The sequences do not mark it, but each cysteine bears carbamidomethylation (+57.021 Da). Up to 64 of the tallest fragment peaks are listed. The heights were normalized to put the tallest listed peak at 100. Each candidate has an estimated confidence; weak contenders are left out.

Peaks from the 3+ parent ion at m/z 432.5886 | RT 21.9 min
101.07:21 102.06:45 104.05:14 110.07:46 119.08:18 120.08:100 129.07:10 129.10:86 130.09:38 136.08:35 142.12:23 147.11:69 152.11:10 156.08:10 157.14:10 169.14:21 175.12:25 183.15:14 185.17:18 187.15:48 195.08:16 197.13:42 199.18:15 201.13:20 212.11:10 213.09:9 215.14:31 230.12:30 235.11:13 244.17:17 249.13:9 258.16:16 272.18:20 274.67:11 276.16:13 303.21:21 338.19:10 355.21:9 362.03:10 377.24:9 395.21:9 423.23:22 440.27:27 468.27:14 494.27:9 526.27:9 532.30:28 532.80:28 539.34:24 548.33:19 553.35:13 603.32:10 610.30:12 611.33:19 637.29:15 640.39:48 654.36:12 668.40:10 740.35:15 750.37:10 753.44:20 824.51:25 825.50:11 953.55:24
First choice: LTQEALSIHGVK (99%)
Mods: none
Theoretical neutral mass: 1294.7245 Da
Precursor mass error: +15.0 ppm
Share of listed intensity explained: 50%
From protein: Delta-1-pyrroline-5-carboxylate synthase (ALDH18A1, P54886)
Location: 519-530
Protein's organism: Homo sapiens
Order not fixed by the main ion series: L1-T2, G10-V11
Peak annotations: 101.07 = imm Q, 102.06 = imm E, 110.07 = imm H, 129.10 = y1-H2O, 130.09 = y1-NH3, 147.11 = y1, 152.11 = y3++, 187.15 = a2, 197.13 = b2-H2O, 215.14 = b2, 303.21 = y3, 338.19 = int SIH, 377.24 = y7++, 395.21 = int SIHG, 423.23 = y4-NH3, 440.27 = y4, 468.27 = y9-H2O++, 532.30 = y10-H2O++, 532.80 = y10-NH3++, 553.35 = y5, 640.39 = y6, 824.51 = y8, 953.55 = y9

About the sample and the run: The sample derives from Homo sapiens. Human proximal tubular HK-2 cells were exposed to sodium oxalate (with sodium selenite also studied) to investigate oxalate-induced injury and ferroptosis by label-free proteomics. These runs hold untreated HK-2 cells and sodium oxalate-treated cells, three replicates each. Sample conditions: strain: HK-2; material: cells. The sample was digested using trypsin. Mass spectrometer: Q Exactive. Fragmentation method: HCD.